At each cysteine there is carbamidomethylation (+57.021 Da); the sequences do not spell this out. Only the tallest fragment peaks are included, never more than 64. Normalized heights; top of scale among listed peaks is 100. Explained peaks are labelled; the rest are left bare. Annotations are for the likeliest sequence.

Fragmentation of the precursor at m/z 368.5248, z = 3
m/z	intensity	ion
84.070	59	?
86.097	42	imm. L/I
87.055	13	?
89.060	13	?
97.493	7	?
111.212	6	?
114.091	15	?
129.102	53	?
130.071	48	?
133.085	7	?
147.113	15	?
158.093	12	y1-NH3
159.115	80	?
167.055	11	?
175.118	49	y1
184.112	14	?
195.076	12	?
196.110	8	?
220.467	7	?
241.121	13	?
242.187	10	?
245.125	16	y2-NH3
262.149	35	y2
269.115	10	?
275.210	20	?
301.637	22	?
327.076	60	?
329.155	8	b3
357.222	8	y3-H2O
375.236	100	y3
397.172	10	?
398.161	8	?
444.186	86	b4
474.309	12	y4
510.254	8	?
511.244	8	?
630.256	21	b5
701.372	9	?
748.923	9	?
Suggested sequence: DRGDWVISR
Match probability: 99%
Next best: none in contention
Modifications: none
Calculated monoisotopic mass: 1102.5520 Da
Mass error: +0.6 ppm
Explained intensity: 41%

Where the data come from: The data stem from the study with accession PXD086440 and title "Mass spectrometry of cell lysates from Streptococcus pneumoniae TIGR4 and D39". Species in the dataset: Streptococcus pneumoniae TIGR4 and Streptococcus pneumoniae D39. Proteolysis was carried out with trypsin. Source instrument: Q Exactive HF.